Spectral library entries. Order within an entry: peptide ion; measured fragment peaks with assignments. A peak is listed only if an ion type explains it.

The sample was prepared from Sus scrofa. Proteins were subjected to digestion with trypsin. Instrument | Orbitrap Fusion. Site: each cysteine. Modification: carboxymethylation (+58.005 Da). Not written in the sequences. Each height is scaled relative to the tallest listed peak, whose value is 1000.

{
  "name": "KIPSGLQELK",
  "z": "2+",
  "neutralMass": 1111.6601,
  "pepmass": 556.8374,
  "data": [[129.101, 642, "y1-H2O"], [130.086, 12, "y1-NH3"], [147.112, 32, "y1"], [185.092, 12, "int. PS"], [214.191, 12, "a2"], [224.175, 32, "b2-H2O"], [225.158, 18, "b2-NH3"], [242.185, 132, "b2"], [260.196, 37, "y2"], [436.247, 358, "y8²⁺"], [483.253, 21, "int. PSGLQ"], [492.789, 15, "y9²⁺"], [517.298, 20, "y4"], [612.299, 52, "int. PSGLQE"], [687.403, 50, "y6"], [774.436, 85, "y7"], [835.463, 13, "b8-H2O"], [853.476, 42, "b8"], [871.487, 1000, "y8"], [984.569, 45, "y9"]]
}
Confidence in the match: 99%

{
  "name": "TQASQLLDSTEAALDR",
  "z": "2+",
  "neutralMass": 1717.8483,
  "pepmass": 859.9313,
  "data": [[175.119, 217, "y1"], [230.113, 405, "b2"], [629.326, 220, "b6"], [674.354, 157, "y6"], [775.383, 162, "y7"], [862.428, 241, "y8"], [977.448, 720, "y9"], [1090.536, 1000, "y10"], [1203.617, 568, "y11"], [1331.669, 310, "y12"], [1418.694, 327, "y13"], [1489.751, 418, "y14"]]
}
Confidence in the match: 99%